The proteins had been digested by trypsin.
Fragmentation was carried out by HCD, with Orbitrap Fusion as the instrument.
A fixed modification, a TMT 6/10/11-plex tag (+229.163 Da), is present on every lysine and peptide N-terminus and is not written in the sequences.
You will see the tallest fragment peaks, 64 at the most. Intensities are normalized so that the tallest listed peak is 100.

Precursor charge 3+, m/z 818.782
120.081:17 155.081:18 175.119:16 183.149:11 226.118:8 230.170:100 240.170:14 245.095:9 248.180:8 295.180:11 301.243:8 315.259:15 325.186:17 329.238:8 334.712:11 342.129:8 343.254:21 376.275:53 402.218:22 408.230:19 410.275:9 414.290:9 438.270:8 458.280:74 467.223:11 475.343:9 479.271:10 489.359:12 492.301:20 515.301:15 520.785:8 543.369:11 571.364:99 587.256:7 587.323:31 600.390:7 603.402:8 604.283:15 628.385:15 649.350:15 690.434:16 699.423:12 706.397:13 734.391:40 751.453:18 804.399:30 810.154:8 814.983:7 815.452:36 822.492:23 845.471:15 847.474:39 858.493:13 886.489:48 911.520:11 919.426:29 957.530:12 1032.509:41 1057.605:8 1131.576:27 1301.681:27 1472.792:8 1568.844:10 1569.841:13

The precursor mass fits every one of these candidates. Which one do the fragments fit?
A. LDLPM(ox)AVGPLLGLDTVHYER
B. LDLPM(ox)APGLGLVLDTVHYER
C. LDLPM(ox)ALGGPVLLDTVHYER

B fits best. Compare the matched b and y ions: 12 for A, 14 for B and 12 for C.

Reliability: high
Fragment ions: 175.119 is y1+; 467.223 is y3+; 604.283 is y4+; 804.399 is y6+; 919.426 is y7+; 1032.509 is y8+; 1131.576 is y9+; 1301.681 is y11+; 1568.844 is y14+; 343.254 is b1+; 458.280 is b2+; 571.364 is b3+; 815.452 is b5+; 886.489 is b6+; 587.256 is y4-NH3+; 751.453 is b5-CH4SO+; 822.492 is b6-CH4SO+; 315.259 is a1+; 543.369 is a3+; 858.493 is a6+; 155.081 is PG internal; 226.118 is APG internal; 245.095 is PM(ox) internal; 325.186 is PGLG internal; 438.270 is PGLGL internal; 230.170 is cleaved tag; 1569.841 is y14+ isotope